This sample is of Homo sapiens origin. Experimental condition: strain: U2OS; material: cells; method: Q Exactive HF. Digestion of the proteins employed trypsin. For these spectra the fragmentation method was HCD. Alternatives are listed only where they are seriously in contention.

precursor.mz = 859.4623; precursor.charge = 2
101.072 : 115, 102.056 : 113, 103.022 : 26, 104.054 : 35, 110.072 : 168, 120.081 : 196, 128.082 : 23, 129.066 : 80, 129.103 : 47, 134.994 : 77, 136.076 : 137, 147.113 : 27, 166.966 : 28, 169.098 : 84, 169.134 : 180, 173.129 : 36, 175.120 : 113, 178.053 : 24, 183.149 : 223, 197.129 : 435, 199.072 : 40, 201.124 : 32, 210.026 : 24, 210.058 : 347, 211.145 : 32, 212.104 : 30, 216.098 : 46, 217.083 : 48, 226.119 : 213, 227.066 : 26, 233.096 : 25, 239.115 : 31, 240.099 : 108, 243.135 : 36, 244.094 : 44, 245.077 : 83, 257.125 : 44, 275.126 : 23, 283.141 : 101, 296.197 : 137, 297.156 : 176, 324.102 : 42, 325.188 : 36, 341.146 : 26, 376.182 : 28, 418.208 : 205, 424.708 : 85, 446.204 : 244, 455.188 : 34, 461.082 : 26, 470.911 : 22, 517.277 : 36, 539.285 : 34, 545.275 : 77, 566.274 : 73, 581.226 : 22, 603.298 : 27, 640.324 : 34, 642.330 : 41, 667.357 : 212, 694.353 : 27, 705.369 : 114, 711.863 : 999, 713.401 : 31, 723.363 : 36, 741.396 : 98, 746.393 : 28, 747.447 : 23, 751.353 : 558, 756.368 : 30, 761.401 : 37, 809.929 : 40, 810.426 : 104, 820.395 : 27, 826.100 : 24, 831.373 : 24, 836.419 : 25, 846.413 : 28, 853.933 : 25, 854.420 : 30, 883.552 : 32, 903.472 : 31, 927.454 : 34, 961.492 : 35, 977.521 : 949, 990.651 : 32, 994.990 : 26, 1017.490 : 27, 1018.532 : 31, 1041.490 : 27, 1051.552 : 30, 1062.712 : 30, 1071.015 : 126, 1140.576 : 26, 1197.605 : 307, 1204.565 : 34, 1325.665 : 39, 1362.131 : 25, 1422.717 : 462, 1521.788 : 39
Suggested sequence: VPVPQGYPGGVPTFFR [0.99]
Mass error: +6.6 ppm; From protein: Protein strawberry notch homolog 2 (SBNO2, Q9Y2G9); Residues: 921-936; Protein's organism: Homo sapiens; Precursor neutral mass: 1716.910 Da; Order not fixed by the main ion series: P8-V11, P12-F15
Marked peaks:
immonium Q 101.072
immonium F 120.081
immonium Y 136.076
a2 169.134
y1 175.120
b2 197.129
int. PGG 212.104
int. PQ 226.119
int. PQG 283.141
b3 296.197
int. VPQ 325.188
int. PQGY 446.204
int. PVPQGY 642.330
y5 667.357
y13^2 711.863
a7 713.401
b7 741.396
y14^2 761.401
y15^2 809.929
y9 977.521
b11 1051.552
y10 1140.576
y11 1197.605
y12 1325.665
y13 1422.717
y14 1521.788